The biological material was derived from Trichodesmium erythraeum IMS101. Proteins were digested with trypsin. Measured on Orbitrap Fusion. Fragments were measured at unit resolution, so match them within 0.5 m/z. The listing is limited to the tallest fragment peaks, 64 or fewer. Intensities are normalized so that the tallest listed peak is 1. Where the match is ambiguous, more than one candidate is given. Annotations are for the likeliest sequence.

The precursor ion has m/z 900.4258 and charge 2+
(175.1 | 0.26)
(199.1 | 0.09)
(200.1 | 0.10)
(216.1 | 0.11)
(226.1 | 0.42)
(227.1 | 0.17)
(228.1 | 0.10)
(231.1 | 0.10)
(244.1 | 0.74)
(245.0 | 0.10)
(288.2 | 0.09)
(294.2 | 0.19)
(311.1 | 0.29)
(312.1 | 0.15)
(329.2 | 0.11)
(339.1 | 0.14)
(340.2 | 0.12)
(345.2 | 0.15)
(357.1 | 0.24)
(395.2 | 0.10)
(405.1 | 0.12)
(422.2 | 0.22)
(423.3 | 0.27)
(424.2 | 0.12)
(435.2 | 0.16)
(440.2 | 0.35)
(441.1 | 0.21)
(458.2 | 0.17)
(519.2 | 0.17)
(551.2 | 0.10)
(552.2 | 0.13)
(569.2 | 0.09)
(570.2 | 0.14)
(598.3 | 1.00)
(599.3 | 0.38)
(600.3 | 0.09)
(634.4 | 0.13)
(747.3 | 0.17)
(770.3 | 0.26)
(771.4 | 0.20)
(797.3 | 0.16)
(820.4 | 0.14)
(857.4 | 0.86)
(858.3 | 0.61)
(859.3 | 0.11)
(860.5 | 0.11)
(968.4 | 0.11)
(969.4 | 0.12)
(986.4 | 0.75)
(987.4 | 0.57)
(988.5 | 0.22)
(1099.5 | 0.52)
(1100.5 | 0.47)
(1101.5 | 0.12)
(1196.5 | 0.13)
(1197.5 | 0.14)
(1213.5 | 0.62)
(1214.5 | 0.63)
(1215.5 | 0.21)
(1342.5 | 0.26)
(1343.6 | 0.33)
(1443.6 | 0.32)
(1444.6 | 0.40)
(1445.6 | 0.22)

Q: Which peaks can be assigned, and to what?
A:
mz,ion
175.1,y1
216.1,a2
226.1,b2-H2O
244.1,b2
288.2,y2
329.2,a3
339.1,b3-H2O
357.1,b3
435.2,y3
440.2,b4-H2O
458.2,b4
569.2,b5-H2O
570.2,b5-NH3
598.3,y4
599.3,y4 M+1
770.3,y6
797.3,b7-NH3
857.4,y7
858.3,y7 M+1
968.4,y8-H2O
969.4,y8-NH3
986.4,y8
987.4,y8 M+1
1099.5,y9
1196.5,y10-NH3
1213.5,y10
1342.5,y11
1443.6,y12

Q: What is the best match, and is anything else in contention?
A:
1. ENITENLESGDYFIR	99%

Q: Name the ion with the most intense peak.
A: m/z 598.3 is y4: the last 4 residues (YFIR), charge 1+.

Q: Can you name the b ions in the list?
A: b2, b3 and b4.